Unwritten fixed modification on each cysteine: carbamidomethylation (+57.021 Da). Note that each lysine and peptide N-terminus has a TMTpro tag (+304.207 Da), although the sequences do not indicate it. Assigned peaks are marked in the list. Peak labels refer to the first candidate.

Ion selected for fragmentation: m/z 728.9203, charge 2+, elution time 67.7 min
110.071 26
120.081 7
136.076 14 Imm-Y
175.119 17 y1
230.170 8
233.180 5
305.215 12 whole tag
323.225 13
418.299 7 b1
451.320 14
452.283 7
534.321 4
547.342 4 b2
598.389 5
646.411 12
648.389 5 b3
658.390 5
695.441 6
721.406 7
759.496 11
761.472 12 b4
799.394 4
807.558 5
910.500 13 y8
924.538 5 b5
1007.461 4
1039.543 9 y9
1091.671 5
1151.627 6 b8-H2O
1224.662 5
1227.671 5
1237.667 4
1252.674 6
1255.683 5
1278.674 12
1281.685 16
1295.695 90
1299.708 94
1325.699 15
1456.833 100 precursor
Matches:
1) LETLYGTSIR: 0.99
Molecular formula: C59[13C]7H110N14[15N]2O20 | Calculated monoisotopic mass: 1455.8258 Da | Error: +0.2 ppm | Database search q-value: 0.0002 | Measured neutral mass: 1455.826 Da

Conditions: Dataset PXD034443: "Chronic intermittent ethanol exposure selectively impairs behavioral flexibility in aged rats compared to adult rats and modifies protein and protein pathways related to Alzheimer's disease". The sample was prepared from Rattus norvegicus. Sample conditions: material: hippocampus; time: aged (70 weeks old at start); tmt mix: ethanol gavage and water gavage rats; fraction: 9. Digestion: trypsin. The measurements were made on Q Exactive HF.